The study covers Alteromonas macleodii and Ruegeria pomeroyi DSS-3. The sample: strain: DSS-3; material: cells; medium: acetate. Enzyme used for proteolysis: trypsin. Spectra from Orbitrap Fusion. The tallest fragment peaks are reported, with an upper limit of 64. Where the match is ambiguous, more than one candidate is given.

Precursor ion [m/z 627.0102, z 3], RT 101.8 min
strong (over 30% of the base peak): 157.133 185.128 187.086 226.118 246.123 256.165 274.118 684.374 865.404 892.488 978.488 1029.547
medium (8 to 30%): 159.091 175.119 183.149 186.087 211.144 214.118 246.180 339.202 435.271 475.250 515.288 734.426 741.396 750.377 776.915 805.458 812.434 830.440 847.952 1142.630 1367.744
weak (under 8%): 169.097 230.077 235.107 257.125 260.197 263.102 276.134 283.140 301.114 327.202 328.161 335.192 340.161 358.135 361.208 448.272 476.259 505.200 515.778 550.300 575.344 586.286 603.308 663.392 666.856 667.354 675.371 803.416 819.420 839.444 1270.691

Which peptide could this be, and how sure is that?
* ALAAANPQLHSAALDFLR (0.99)

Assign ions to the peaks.
mz,ion
157.133,a2+
175.119,y1+
185.128,b2+
186.087,internal AN
214.118,internal AAA
226.118,internal PQ
235.107,internal DF-CO
256.165,b3+
257.125,internal AAN
263.102,internal DF
283.140,internal ANP
327.202,b4+
328.161,internal AAAN
339.202,internal PQL
340.161,internal NPQ
435.271,y3+
476.259,internal PQLH
550.300,y4+
675.371,y12-H2O++
684.374,y12++
734.426,y6+
741.396,y13++
776.915,y14++
805.458,y7+
812.434,y15++
839.444,y16-NH3++
847.952,y16++
892.488,y8+
1029.547,y9+
1142.630,y10+
1270.691,y11+
1367.744,y12+